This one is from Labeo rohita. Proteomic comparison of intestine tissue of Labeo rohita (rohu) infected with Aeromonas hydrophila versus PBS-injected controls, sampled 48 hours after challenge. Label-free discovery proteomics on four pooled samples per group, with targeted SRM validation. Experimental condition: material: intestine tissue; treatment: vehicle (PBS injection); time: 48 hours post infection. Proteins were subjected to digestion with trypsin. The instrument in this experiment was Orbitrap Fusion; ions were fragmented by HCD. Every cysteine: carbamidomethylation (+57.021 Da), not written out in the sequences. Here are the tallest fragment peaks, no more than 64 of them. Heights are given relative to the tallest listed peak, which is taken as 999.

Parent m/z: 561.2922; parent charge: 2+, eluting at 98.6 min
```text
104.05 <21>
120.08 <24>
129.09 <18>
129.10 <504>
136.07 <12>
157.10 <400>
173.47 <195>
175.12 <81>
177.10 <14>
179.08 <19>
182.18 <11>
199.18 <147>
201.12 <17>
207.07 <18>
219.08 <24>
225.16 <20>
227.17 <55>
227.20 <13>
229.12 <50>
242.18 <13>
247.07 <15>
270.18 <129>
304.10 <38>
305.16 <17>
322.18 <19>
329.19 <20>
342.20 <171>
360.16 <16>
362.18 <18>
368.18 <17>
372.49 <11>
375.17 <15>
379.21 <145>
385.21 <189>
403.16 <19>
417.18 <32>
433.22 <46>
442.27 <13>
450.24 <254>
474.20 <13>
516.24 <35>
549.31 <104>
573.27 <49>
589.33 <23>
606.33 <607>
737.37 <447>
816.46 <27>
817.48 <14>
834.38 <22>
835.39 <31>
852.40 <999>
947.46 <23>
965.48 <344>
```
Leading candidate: (carb)-LIDMGVAGFR [90%]
Modifications: carbamylation on the N-terminus | Elemental formula: C49H80N14O14S | Monoisotopic mass: 1120.5699 Da | Share of listed intensity explained: 84% | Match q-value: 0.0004 | Order taken from the database: none
Peak labels:
852.40  y8
606.33  y6
129.10  a1
737.37  y7
157.10  b1
965.48  y9
450.24  y4
385.21  b3
379.21  y3
270.18  b2
549.31  y5
175.12  y1
229.12  internal ID
573.27  b5
433.22  y4-NH3
304.10  internal DMG
516.24  b4
417.18  internal IDMG
120.08  Imm-F
219.08  internal DM-CO
947.46  b9
834.38  y8-H2O
104.05  Imm-M
322.18  y2
403.16  internal DMGV
362.18  y3-NH3
201.12  internal ID-CO
305.16  y2-NH3
360.16  internal IDM
247.07  internal DM
242.18  a2